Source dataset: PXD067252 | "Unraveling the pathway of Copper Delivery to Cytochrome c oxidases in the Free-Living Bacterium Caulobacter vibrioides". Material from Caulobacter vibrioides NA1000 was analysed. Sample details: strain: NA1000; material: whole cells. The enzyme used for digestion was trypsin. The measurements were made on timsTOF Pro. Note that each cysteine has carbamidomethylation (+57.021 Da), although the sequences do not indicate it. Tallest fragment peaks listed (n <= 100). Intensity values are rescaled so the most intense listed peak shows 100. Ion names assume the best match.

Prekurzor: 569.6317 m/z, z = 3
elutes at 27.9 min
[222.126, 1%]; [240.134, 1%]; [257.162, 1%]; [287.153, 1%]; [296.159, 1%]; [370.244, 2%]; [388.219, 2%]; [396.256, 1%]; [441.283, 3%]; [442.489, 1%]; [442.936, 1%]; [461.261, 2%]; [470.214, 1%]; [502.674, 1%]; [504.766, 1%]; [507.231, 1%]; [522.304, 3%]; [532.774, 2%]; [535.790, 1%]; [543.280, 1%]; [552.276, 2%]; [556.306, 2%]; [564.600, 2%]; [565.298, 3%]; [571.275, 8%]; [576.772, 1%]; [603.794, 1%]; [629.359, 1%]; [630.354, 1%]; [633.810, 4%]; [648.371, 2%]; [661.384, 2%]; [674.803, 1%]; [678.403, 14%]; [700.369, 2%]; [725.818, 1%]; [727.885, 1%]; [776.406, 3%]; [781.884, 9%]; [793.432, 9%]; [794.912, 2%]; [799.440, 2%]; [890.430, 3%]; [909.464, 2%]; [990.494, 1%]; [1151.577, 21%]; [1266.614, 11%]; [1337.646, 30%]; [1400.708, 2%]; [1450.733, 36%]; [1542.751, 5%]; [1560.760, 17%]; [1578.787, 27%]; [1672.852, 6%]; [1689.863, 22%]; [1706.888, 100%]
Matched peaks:
parent: 1706.888
y13: 1450.733
y12: 1337.646
y14: 1578.787
y10: 1151.577
y14-H2O: 1560.760
y5: 678.403
y11: 1266.614
y6: 793.432
y11^2: 633.810
b4: 441.283
y6-NH3: 776.406
y6-H2O^2: 388.219
y9^2: 532.774
b7: 700.369
y5-NH3: 661.384
y3-NH3: 461.261
b3: 370.244
b5: 556.306
b8: 799.440
b2-NH3: 240.134
y8-NH3: 990.494
b2: 257.162
Ranked matches: {"KQIADSGVDDSIFRR": "near certain"}
Mods: none
Molecular formula: C72H119N23O25
Monoisotopic mass: 1705.8747 Da
Error: -0.9 ppm
From protein: Signal recognition particle protein (srp, A0A0H3CCF4)
Position in protein: 362-376
Taxon: Caulobacter vibrioides
Observed mass: 1705.873 Da
Residues whose order the peaks leave open: S11-R15